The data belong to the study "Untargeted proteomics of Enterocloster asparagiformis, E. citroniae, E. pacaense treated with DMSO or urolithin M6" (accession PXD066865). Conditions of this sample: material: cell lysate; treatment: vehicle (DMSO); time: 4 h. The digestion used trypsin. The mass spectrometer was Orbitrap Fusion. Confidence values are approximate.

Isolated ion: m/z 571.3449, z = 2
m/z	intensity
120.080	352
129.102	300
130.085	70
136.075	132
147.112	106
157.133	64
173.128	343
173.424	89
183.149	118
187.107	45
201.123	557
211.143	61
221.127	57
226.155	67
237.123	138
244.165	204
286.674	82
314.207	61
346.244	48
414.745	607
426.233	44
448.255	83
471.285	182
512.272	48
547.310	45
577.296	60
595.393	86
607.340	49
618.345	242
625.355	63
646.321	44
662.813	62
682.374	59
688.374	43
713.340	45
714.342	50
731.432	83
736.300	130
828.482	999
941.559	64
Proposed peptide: SLIPIAETIGK, near certain
Modifications: none; Elemental formula: C52H92N12O16; Calculated mass: 1140.6754 Da; Mass error: -0.2 ppm; Explained intensity: 67%; Bond coverage: 6 of 10; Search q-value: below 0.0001; Observed mass: 1140.675 Da; Order not shown by the fragments: S1-L2, E7-G10
What each peak is: 129.102 y1-H2O, 130.085 y1-NH3, 147.112 y1, 173.128 a2, 183.149 int IP-CO, 187.107 y2-NH3, 201.123 b2, 211.143 int IP, 314.207 b3, 414.745 y8++, 471.285 y9++, 512.272 int PIAET, 547.310 y5, 618.345 y6, 625.355 int PIAETI, 731.432 y7, 828.482 y8, 941.559 y9